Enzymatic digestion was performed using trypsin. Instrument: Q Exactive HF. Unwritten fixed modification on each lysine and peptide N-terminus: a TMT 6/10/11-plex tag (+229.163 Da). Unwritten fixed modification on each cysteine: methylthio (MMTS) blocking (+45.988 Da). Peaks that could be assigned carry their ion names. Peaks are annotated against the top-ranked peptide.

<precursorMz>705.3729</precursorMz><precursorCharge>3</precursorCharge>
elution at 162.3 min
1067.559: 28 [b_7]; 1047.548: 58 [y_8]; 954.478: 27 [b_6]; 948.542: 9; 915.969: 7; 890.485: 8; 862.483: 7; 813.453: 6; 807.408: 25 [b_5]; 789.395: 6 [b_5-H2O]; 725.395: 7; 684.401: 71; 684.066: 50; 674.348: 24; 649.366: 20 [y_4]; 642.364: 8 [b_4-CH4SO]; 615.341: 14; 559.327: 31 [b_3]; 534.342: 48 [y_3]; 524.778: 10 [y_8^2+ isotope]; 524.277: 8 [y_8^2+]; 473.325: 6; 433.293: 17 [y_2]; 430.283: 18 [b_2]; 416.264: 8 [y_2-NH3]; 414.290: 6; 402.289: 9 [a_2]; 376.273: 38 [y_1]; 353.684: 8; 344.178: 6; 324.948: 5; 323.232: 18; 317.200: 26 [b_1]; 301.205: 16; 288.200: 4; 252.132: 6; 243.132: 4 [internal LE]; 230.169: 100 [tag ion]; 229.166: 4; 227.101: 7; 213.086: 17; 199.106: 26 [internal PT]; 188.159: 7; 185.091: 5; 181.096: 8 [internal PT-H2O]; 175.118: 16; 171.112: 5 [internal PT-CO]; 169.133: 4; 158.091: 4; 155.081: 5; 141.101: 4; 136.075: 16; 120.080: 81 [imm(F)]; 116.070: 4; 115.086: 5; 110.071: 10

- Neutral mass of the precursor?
  Applying (m/z − 1.00728) × 3 yields 2113.097 Da.

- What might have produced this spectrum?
  - SLEM[Oxidation]TFIPTAEDTGK (99%)

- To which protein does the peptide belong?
  Vascular cell adhesion protein 1 (Vcam1, P29534, Rattus norvegicus), residues 465 to 479.

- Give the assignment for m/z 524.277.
  You are looking at y_8^2+ at m/z 524.277, which corresponds to the last 8 residues (PTAEDTGK), charge 2+.

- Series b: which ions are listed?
  b1, b2, b3, b5, b6 and b7.